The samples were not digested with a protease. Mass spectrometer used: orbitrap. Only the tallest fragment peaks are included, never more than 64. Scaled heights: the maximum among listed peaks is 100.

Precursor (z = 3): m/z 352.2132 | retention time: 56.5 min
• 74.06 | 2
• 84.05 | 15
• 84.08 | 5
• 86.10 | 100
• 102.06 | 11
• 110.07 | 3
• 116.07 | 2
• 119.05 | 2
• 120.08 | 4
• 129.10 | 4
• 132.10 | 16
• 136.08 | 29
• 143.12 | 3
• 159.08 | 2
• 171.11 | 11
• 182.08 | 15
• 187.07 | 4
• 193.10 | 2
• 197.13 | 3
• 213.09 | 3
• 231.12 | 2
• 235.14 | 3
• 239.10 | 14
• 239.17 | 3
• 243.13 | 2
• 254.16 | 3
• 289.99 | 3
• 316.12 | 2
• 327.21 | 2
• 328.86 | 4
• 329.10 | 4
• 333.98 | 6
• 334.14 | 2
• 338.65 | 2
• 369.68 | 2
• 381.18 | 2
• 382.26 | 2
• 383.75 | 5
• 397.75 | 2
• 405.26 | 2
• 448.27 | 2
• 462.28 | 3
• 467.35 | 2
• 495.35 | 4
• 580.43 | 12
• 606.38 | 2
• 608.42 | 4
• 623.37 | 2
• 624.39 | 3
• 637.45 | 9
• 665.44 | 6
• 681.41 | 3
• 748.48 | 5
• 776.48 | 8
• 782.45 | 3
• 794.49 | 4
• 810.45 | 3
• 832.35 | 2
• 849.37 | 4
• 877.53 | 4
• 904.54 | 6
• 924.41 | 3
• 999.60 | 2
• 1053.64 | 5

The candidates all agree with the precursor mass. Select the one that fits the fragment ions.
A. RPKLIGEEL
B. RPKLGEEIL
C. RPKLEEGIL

A.

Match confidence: 99%
Annotated peaks: 84.05 = imm E-H2O; 84.08 = imm K-NH3; 86.10 = imm L/I; 102.06 = imm E; 132.10 = y(1); 239.17 = b(4)-H2O++; 243.13 = y(2)-H2O; 254.16 = b(2); 316.12 = int(GEE); 382.26 = b(3); 397.75 = b(7)++; 462.28 = b(8)++; 467.35 = a(4); 495.35 = b(4); 580.43 = a(5); 608.42 = b(5); 637.45 = a(6); 665.44 = b(6); 776.48 = b(7)-H2O; 794.49 = b(7)